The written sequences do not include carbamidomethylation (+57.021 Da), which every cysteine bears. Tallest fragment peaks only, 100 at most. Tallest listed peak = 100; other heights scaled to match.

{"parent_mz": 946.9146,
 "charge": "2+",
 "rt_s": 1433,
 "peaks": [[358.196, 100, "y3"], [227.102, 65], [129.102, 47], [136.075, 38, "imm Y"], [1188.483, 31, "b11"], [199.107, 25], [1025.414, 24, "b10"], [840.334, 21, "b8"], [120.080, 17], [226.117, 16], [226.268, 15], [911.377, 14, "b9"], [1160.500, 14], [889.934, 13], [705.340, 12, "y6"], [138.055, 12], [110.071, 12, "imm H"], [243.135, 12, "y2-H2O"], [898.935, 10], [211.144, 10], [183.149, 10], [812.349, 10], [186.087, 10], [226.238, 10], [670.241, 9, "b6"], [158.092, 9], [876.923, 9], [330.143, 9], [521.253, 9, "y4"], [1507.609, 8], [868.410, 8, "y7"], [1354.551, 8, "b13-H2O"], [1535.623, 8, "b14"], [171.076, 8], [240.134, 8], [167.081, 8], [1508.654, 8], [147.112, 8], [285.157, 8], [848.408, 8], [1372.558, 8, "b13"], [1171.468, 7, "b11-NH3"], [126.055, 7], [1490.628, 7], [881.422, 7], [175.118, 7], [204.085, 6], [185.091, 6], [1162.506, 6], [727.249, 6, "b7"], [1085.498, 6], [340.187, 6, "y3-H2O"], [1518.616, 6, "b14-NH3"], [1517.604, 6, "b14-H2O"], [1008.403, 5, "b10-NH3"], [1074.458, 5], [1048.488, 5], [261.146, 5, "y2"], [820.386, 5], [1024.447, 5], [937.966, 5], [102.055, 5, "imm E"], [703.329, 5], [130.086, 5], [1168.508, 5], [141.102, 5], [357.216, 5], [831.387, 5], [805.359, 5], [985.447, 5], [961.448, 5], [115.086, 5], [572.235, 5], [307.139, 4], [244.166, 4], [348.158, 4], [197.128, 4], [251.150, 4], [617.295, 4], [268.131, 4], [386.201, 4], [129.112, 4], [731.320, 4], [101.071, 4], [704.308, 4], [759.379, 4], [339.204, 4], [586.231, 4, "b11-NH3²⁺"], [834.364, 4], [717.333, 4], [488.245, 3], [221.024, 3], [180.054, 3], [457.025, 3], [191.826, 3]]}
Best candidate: NSGNHCGIANYPSYPEI - 0.99
Modifications: only the fixed ones
Elemental formula: C81H117N23O28S
Calculated mass: 1891.8159 Da
Precursor error: -0.7 ppm
Intensity explained: 38%
Cleavages seen: 9 of 16
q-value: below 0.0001
Residues whose order the peaks leave open: N1-C6, P12-S13, E16-I17

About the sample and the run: Digestion: trypsin. Tandem mass spectra were obtained on Orbitrap Exploris 480.